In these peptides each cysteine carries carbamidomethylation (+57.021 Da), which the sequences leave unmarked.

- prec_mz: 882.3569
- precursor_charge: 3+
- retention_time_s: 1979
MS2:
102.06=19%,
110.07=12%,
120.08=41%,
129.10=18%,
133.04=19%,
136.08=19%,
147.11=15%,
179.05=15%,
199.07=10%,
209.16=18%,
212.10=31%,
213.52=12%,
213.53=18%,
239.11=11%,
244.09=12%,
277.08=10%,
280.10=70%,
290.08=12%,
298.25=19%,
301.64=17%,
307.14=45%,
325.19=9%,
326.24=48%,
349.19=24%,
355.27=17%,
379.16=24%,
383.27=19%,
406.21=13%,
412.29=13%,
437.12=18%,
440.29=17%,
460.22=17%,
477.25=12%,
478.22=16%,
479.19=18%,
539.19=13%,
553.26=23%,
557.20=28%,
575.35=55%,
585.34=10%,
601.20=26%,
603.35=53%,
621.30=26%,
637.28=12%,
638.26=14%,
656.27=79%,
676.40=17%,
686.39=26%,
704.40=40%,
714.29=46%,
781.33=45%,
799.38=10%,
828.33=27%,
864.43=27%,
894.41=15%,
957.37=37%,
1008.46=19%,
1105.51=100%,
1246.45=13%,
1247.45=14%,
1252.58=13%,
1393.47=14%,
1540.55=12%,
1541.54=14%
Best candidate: HTCSDINECEM[+15.9949]FPNICGSAVCK
Confidence in the match: almost certain
Competing matches: none in contention
PTMs: oxidation on M11; Molecular formula: C105H165N31O39S5; Theoretical neutral mass: 2644.0485 Da; Matched intensity: 45%; Taxon: Xenopus laevis
Fragment assignments: imm E (102.06) | imm H (110.07) | imm F (120.08) | y1-H2O (129.10) | imm C(cam) (133.04) | y1 (147.11) | b2 (239.11) | y2 (307.14) | internal PNI (325.19) | y3 (406.21) | internal CEM[+15.9949] (437.12) | y4-NH3 (460.22) | y4 (477.25) | b8^2 (479.19) | y10^2 (553.26) | b5 (601.20) | y6 (621.30) | b6 (714.29) | y7 (781.33) | b7 (828.33) | y8 (894.41) | b8 (957.37) | y9 (1008.46) | y10 (1105.51) | b10 (1246.45) | b10+i (1247.45) | y11 (1252.58) | b11 (1393.47) | b12 (1540.55)

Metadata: Species of origin: Xenopus laevis. Cleaved with trypsin. MS/MS on Q Exactive HF-X, fragmentation by HCD.